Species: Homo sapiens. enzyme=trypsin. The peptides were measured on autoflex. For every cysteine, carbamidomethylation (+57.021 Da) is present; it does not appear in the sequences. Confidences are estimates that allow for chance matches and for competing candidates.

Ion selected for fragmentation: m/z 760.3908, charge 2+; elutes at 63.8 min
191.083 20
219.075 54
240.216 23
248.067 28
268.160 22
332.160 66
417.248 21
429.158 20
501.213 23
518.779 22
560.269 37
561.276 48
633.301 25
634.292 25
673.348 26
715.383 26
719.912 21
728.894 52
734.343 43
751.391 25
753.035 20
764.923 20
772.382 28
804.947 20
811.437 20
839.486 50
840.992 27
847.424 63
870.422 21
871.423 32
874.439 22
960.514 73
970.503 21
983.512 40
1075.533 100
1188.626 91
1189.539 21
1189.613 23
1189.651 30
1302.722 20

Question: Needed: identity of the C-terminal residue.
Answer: That is lysine (K).

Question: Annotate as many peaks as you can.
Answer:
m/z 1075.53: y9
m/z 1188.63: y10
m/z 960.51: y8
m/z 332.16: b3
m/z 847.42: y7
m/z 219.08: b2
m/z 734.34: y6
m/z 560.27: b5
m/z 673.35: b6
m/z 633.30: y5
m/z 751.39: prec-H2O^2
m/z 191.08: a2

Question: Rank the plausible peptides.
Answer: M(+15.99)AIIDILTHYDAK, probability 98%

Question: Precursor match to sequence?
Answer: Error in ppm: -5.4 (calculated m/z 760.3949).

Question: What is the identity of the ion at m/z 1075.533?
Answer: The peak at m/z 1075.533 is assigned to y9, which represents the last 9 residues (DILTHYDAK), charge 1+.

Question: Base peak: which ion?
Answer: The peak at m/z 1075.533 belongs to y9, i.e. the last 9 residues (DILTHYDAK), charge 1+.